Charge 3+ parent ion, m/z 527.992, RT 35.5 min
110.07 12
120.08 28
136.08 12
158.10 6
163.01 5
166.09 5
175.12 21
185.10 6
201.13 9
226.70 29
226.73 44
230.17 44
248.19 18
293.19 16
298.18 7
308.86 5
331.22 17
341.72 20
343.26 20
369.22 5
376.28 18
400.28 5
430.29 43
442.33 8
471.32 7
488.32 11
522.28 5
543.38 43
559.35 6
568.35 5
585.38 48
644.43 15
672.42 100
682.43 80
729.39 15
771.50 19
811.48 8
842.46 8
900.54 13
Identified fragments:
- 158.10: y1-17
- 175.12: y1
- 185.10: internal-PS
- 201.13: internal-SL
- 230.17: cleaved tag
- 293.19: y5^2
- 298.18: internal-PSL
- 331.22: b1
- 341.72: y6^2
- 430.29: b2
- 488.32: y4
- 543.38: b3
- 568.35: y5-17
- 585.38: y5
- 644.43: a4
- 672.42: b4
- 682.43: y6
- 771.50: b5
- 811.48: y7
- 900.54: b6
Matches:
* [+229.1629]-TVIEVEPPSLLR [0.99]
Chemical formula: C69[13C]4H125N16[15N]O21; Theoretical neutral mass: 1580.9340 Da; Intensity explained: 68%; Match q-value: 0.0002; Neutral mass: 1580.954 Da

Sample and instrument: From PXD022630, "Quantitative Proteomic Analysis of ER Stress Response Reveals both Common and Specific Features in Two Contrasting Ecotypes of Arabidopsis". The material is from Arabidopsis thaliana. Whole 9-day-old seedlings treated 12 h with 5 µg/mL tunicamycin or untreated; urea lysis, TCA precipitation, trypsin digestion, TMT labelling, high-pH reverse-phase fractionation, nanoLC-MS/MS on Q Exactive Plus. Sample conditions: material: whole seedlings. The proteins were cleaved with trypsin. Dissociation method: HCD.